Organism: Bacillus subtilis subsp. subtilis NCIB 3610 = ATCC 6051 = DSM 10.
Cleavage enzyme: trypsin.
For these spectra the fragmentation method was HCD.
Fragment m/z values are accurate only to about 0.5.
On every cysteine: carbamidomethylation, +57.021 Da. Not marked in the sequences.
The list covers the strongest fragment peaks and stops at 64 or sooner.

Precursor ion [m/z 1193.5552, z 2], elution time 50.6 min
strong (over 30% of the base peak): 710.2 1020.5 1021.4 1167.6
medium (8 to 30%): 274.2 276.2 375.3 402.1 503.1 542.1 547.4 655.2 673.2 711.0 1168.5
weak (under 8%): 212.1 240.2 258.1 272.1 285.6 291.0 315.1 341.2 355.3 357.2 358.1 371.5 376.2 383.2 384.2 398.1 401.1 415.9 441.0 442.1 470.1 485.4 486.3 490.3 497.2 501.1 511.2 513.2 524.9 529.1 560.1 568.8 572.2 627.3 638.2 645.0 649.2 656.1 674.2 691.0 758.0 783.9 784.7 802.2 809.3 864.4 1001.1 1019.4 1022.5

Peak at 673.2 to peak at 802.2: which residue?
The match is glutamate (E): gap 129.0, residue mass 129.0.

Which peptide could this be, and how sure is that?
* SGEQTGIEGCLSFPNVYGDVTR - 0.99

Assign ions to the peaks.
258.1 (y2-H2O), 274.2 (b3), 276.2 (y2), 357.2 (y3-H2O), 375.3 (y3), 376.2 (y3 isotope), 402.1 (b4), 490.3 (y4), 503.1 (b5), 542.1 (b6-H2O), 547.4 (y5), 560.1 (b6), 655.2 (b7-H2O), 656.1 (b7-H2O isotope), 673.2 (b7), 674.2 (b7 isotope), 710.2 (y6), 802.2 (b8), 809.3 (y7), 1019.4 (b10), 1020.5 (y9), 1021.4 (y9 isotope), 1167.6 (y10), 1168.5 (y10 isotope)

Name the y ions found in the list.
y2, y3, y4, y5, y6, y7, y9 and y10.

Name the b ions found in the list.
b3, b4, b5, b6, b7, b8 and b10.

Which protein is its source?
Peptide deformylase 1 (defA, P94462), residues 81 to 102.

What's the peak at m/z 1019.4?
The ion b10 gives the peak at m/z 1019.4; it corresponds to the first 10 residues (SGEQTGIEGC), charge 1+.